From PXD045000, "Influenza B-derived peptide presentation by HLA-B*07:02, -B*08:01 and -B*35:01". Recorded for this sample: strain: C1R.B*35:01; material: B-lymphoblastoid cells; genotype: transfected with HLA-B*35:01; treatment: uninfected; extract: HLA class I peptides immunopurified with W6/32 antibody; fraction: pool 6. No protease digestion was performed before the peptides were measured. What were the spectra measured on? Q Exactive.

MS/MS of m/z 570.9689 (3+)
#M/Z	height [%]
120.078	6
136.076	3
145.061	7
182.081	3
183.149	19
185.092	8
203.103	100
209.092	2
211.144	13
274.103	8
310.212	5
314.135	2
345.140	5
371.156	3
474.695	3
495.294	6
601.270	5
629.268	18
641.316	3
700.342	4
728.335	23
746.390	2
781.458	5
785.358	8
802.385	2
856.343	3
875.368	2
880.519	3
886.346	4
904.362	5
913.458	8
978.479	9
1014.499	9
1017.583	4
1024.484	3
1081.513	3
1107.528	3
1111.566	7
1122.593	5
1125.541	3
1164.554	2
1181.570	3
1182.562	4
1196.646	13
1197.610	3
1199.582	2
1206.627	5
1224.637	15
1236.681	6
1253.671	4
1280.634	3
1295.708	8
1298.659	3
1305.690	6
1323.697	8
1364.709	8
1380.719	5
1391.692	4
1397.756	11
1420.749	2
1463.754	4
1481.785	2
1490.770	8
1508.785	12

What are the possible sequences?
SGEAFHVGKTPIVGQPS (99%)

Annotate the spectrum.
mz,ion
145.061,b2
183.149,PI-CO internal
185.092,y2-H2O
203.103,y2
211.144,PI internal
274.103,b3
310.212,PIV internal
314.135,y3-NH3
345.140,b4
371.156,y4-NH3
495.294,PIVGQ internal
601.270,a6
629.268,b6
700.342,a7
728.335,b7
785.358,b8
913.458,b9
1014.499,b10
1196.646,a12
1206.627,b12-H2O
1224.637,b12
1295.708,a13
1305.690,b13-H2O
1323.697,b13
1380.719,b14
1420.749,y14-NH3
1490.770,b15-H2O
1508.785,b15

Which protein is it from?
Alpha-2-HS-glycoprotein (AHSG, P12763, Bos taurus), residues 325 to 341.